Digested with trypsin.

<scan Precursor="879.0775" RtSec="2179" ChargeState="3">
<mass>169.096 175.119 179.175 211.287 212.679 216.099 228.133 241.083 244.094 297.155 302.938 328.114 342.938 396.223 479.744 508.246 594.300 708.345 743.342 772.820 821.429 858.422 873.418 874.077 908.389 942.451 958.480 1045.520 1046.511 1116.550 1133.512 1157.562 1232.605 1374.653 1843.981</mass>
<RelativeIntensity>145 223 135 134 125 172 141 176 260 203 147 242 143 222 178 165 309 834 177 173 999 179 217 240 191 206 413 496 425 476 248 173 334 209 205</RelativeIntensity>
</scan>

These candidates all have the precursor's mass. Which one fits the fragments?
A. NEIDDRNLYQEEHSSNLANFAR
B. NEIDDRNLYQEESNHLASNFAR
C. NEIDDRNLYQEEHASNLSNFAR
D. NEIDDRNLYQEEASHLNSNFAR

D fits best. Compare the matched b and y ions: 6 for A, 7 for B, 8 for C and 12 for D.

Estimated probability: 99%
Peaks accounted for:
- y1, 175.12
- y5, 594.30
- y6, 708.35
- y7, 821.43
- y8, 958.48
- y8 2+, 479.74
- y9, 1045.52
- y10, 1116.55
- y12, 1374.65
- b2, 244.09
- b6, 743.34
- b9, 1133.51
- a2, 216.10
- internal NL, 228.13